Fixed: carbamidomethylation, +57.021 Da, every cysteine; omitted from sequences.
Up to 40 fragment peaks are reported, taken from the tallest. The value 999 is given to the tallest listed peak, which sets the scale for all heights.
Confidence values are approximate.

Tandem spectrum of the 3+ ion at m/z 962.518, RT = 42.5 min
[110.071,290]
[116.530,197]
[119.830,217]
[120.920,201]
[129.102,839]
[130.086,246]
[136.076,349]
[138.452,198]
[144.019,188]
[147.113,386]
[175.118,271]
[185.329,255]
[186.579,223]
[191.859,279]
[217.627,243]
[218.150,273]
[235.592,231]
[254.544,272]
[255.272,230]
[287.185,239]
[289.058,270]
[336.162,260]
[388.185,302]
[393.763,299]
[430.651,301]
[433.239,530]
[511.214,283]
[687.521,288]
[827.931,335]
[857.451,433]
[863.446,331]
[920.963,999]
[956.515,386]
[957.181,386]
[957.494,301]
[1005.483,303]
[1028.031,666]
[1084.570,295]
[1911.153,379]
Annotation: y1 at 147.113, y2 at 218.150, y5 at 433.239, b7 at 857.451, b14^2+ at 827.931, b15^2+ at 863.446, b16^2+ at 920.963, b18^2+ at 1028.031, b19^2+ at 1084.570, y1-H2O at 129.102, y1-NH3 at 130.086, precursor-H2O^3+ at 956.515
Ranked matches: {"RPFIVEDERGNVIEAN[Deamidated]TLIIATGASAK": "90%"}
Calculated mass: 2884.5294 Da
Explained intensity: 44%
Bonds covered: 9 of 26
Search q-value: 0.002

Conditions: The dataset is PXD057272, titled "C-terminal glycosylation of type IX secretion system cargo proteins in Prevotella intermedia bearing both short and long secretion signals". Sample origin: Prevotella intermedia ATCC 25611 = DSM 20706. Cleaved with trypsin. Run on Orbitrap Fusion Lumos.